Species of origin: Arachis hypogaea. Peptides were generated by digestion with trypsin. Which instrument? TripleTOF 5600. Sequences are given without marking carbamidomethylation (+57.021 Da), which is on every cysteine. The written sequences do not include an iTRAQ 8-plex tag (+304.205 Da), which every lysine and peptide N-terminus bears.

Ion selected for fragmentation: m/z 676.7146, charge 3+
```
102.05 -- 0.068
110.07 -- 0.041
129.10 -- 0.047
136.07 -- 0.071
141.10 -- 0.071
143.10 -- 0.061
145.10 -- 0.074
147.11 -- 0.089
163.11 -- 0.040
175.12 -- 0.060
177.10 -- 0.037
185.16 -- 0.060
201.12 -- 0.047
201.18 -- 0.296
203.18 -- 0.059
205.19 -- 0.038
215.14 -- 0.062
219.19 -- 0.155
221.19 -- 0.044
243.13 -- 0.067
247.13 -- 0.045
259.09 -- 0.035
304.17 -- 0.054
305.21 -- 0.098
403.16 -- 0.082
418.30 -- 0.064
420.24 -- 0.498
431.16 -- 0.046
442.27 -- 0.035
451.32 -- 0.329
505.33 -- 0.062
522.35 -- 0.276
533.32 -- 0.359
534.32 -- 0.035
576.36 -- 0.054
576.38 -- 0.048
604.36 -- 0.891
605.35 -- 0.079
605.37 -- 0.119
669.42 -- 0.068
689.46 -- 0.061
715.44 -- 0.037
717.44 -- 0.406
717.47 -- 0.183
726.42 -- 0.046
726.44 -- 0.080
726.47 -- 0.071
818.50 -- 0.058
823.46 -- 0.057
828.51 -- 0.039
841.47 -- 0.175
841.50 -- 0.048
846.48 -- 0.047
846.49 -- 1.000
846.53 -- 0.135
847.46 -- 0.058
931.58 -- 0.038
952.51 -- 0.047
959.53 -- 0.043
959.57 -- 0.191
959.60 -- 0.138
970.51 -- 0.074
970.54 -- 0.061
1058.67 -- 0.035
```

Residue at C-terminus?
Lysine, symbol K.

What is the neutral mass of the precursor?
2027.122 Da, where the mass equals 3 times (m/z − 1.00728).

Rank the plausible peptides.
#1 DLALELVEN(deam)GFAK | 99%

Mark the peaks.
internal LE-CO at 215.14, internal LE at 243.13, intact tag at 305.21, b1 at 420.24, y1 at 451.32, a2 at 505.33, y2 at 522.35, b2 at 533.32, a3 at 576.36, b3 at 604.36, y3 at 669.42, b4 at 717.44, y4 at 726.44, y5 at 841.47, b5 at 846.49, y6-H2O at 952.51, b6 at 959.57, y6 at 970.51

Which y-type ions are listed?
y1, y2, y3, y4, y5 and y6.

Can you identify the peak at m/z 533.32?
m/z 533.32 corresponds to b2, i.e. the first 2 residues (DL), charge 1+.

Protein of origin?
Ribonuclease (Ahy_B03g063846, A0A444ZY78), residues 317 to 329; the same sequence is also encoded elsewhere (other genes: 1).

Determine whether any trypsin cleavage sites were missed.
No missed cleavages.